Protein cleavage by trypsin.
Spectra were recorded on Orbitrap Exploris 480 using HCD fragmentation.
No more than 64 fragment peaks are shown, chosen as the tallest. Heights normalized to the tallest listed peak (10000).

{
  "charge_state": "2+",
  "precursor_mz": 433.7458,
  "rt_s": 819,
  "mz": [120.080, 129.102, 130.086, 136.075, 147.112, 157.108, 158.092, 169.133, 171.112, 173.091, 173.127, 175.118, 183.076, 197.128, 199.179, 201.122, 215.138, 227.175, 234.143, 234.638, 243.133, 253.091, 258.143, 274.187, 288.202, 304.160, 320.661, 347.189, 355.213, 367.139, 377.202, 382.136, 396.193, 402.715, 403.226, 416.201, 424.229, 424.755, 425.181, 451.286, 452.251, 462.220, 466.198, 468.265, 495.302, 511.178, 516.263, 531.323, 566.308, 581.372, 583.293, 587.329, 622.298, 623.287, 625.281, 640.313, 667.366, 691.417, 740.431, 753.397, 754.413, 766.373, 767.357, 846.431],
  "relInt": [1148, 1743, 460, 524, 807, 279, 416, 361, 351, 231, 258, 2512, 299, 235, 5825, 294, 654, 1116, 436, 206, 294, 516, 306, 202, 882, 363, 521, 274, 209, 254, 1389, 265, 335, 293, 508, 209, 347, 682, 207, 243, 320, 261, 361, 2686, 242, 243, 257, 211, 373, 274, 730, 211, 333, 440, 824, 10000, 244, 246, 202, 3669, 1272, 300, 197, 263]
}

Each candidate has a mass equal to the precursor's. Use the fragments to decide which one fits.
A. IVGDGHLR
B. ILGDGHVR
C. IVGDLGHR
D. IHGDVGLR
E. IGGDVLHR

Candidate B.

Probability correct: 99%
Peak labels: y1-H2O 157.108, y1-NH3 158.092, int LG 171.112, y1 175.118, a2 199.179, b2 227.175, y4^2 234.638, y2 274.187, y6^2 320.661, y7^2 377.202, y4 468.265, y5 583.293, y6-H2O 622.298, y6-NH3 623.287, y6 640.313, y7 753.397